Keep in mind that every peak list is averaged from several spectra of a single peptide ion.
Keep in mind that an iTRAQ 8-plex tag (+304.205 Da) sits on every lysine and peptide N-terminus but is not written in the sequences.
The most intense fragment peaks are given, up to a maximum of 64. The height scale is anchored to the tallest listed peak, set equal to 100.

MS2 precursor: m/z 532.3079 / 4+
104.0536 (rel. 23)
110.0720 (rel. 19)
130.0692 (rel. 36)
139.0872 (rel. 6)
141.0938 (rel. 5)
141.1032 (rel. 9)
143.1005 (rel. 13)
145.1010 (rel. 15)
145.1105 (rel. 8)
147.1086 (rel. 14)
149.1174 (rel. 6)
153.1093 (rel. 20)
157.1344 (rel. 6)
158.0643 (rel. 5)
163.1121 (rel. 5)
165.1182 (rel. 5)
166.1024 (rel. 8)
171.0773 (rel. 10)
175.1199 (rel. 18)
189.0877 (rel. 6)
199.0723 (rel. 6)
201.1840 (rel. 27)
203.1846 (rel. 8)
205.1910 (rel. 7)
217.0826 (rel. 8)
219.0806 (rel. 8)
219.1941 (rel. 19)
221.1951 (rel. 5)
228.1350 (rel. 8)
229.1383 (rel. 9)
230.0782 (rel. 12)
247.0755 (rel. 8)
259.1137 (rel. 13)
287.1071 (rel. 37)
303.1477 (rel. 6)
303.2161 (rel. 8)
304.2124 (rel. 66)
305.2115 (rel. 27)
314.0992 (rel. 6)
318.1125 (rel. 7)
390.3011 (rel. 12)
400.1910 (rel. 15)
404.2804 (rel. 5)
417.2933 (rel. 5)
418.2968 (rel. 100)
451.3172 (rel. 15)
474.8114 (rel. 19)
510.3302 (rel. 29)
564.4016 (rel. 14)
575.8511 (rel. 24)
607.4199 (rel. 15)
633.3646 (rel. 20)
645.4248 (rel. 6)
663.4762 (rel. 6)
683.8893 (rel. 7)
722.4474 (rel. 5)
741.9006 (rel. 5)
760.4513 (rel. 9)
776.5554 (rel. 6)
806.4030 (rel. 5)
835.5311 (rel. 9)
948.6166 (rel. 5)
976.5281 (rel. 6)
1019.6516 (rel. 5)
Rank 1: LLNDTDMAIIDKR - 99%
Chemical formula: C78[13C]14H160N24[15N]2O28S
Calculated monoisotopic mass: 2125.2026 Da
Bond coverage: 11 of 12
Protein match: Ribose-phosphate pyrophosphokinase (prs, P0A717)
Species: Escherichia coli
Stretches of unproven order: L2-N3
Assigned peaks:
m/z 175.1199: y(1)
m/z 607.4199: y(2)
m/z 304.2124: y(2)++
m/z 722.4474: y(3)
m/z 835.5311: y(4)
m/z 948.6166: y(5)
m/z 474.8114: y(5)++
m/z 1019.6516: y(6)
m/z 510.3302: y(6)++
m/z 575.8511: y(7)++
m/z 633.3646: y(8)++
m/z 683.8893: y(9)++
m/z 418.2968: b(1)
m/z 645.4248: b(3)
m/z 760.4513: b(4)
m/z 976.5281: b(6)
m/z 390.3011: a(1)
m/z 189.0877: internal-DT-CO
m/z 199.0723: internal-DT-H2O
m/z 217.0826: internal-DT
m/z 219.0806: internal-DM-CO
m/z 228.1350: internal-LN
m/z 230.0782: internal-ND
m/z 247.0755: internal-DM
m/z 318.1125: internal-DMA
m/z 104.0536: imm. M
m/z 305.2115: intact tag

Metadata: This sample is of Escherichia coli origin. The peptide ions were fragmented by HCD.